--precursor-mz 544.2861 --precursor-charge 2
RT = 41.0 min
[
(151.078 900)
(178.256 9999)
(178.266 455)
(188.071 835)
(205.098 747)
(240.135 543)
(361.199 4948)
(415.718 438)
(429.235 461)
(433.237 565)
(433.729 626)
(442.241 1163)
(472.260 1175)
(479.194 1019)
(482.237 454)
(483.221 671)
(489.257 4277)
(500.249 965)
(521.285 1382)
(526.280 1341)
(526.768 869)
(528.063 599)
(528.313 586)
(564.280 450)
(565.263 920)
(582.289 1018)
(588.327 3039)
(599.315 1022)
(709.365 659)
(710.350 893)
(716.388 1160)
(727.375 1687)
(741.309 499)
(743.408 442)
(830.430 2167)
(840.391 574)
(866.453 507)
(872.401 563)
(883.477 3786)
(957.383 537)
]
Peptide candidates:
* GSLNQVQRW (confidence 0.99)
Modifications: none
Calculated mass: 1086.5570 Da
Error: +0.6 ppm
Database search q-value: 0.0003
Protein's organism: Homo sapiens
Neutral mass: 1086.558 Da
Fragment ions:
ion	m/z
y1+	205.098
b3-H2O+	240.135
y2+	361.199
y6++	415.718
b8-H2O++	433.237
b8-NH3++	433.729
b8++	442.241
y7++	472.260
b5-H2O+	482.237
b5-NH3+	483.221
y3+	489.257
b5+	500.249
b6-NH3+	582.289
y4+	588.327
b6+	599.315
b7-H2O+	709.365
b7-NH3+	710.350
y5+	716.388
b7+	727.375
y6+	830.430
b8-NH3+	866.453
b8+	883.477

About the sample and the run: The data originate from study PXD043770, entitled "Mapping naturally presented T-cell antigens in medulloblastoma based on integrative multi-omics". Origin (species): Homo sapiens. The sample: material: brain tumor tissue; clinical group: medulloblastoma; extract: HLA class I immunoprecipitation (W6/32). The samples were not digested with a protease. Fragmentation by CID; spectra measured on Orbitrap Fusion Lumos.